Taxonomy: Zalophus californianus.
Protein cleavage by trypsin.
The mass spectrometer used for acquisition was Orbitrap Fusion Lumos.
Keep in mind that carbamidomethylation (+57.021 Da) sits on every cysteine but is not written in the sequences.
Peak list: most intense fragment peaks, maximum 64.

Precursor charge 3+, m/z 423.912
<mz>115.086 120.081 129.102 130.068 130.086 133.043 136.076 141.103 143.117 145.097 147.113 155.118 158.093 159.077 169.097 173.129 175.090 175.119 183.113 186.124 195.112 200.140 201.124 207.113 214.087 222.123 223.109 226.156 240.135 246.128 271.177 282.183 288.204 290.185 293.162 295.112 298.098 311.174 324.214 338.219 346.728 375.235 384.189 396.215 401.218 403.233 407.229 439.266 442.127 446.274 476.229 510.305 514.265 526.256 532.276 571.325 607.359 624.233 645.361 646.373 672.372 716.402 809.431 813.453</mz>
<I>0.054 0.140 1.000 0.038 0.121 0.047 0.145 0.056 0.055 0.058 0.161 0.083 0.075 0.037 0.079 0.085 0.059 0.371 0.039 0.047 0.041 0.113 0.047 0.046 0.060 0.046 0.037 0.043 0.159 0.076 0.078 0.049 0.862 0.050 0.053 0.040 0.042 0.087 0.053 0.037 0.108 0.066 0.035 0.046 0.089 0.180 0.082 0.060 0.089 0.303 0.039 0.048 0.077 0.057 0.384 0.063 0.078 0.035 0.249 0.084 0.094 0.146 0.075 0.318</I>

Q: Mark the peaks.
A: y1 +R at 175.119, y2 +L at 288.204, y3 +D at 403.233, y4 +E at 532.276, y5 +L at 645.361, y6 +A at 716.402, y7 +P at 813.453, y7++ at 407.229, y1-NH3 at 158.093, y2-NH3 at 271.177, y4-H2O at 514.265, b2-H2O at 240.135, b3-H2O at 311.174, b4-H2O at 439.266, b6-H2O at 607.359, int PA-CO at 141.103, int PA at 169.097, int KA at 200.140, int KP at 226.156, int PAL at 282.183, int PALED at 526.256

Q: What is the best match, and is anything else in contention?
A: EKAKPALEDLR
Reliability: 99%

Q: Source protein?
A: Apolipoprotein A-I (APOA1, A0A6J2BWZ3), residues 228 to 238.

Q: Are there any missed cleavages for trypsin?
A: Yes: after K2 (1 in all).

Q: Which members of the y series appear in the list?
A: y1, y2, y3, y4, y5, y6 and y7.

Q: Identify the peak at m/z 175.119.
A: The peak at m/z 175.119 is the ion y1, which here means the last residue (R), charge 1+.